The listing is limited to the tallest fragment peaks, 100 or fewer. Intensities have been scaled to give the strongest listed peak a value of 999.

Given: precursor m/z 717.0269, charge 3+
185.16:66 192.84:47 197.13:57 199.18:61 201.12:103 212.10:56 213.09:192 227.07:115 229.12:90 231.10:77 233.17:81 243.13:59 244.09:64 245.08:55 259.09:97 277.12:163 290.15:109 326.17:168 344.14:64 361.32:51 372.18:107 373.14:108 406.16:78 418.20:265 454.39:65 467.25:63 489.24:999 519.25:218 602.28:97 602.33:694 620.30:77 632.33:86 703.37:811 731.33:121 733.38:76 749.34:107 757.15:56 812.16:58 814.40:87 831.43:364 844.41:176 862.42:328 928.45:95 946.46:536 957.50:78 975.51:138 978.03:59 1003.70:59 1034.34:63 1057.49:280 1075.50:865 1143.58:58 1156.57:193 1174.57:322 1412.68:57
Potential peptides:
1) ETLFEELLVEDQTLAQDR	99%
Monoisotopic mass: 2148.0586 Da | Intensity explained: 88% | Cleavages seen: 13 of 17 | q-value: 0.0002 | Protein: Dynamin-related protein DNM1 (DNM1, P54861) | Organism: Saccharomyces cerevisiae | Residues whose order the peaks leave open: E1-T2, L3-E5, D17-R18
Fragment annotation: y4 489.24, y9 1075.50, y6 703.37, y5 602.33, y8 946.46, y7 831.43, b7 862.42, y10 1174.57, y9-H2O 1057.49, y3 418.20, int LFEE 519.25, y10-H2O 1156.57, b2-H2O 213.09, b7-H2O 844.41, b3-H2O 326.17, int FE 277.12, b8 975.51, b6-H2O 731.33, int ED-H2O 227.07, y2 290.15, int EDQ 373.14, b6 749.34, int EEL 372.18, int VE-CO 201.12, int EE 259.09, b5-H2O 602.28, y8-H2O 928.45, int VE 229.12, y7-NH3 814.40, int FEE 406.16, b8-H2O 957.50, b5 620.30, b2 231.10, int DQ 244.09, int VED 344.14, int EL 243.13, int ED 245.08

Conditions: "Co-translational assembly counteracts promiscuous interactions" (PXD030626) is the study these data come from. The specimen is from Saccharomyces cerevisiae. The digesting enzyme was trypsin. Measured on Orbitrap Fusion Lumos. Processing: isotope clusters collapsed and converted to charge 1; other peaks left as measured.